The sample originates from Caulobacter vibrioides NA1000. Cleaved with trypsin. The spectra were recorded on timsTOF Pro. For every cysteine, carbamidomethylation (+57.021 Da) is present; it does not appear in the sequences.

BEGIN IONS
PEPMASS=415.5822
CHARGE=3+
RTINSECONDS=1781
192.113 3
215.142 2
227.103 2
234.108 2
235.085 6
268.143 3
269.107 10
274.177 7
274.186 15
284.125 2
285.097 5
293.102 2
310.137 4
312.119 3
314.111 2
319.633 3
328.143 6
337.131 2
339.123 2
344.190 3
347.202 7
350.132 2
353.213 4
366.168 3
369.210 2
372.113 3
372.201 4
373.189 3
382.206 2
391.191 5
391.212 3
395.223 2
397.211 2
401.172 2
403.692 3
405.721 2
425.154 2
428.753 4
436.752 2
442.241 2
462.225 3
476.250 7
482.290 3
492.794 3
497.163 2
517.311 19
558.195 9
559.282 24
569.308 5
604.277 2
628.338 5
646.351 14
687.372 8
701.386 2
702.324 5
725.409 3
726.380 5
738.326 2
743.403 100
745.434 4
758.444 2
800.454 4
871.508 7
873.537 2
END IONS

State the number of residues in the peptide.
Length: 10 residues.

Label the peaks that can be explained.
* 517.311 = y(4)+
* 646.351 = y(5)+
* 743.403 = y(6)+
* 372.201 = y(6)++
* 871.508 = y(7)+
* 492.794 = y(8)++
* 628.338 = y(5)-H2O+
* 726.380 = y(6)-NH3+
* 227.103 = internal PE

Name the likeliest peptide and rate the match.
1) IFLKPETLQR - confident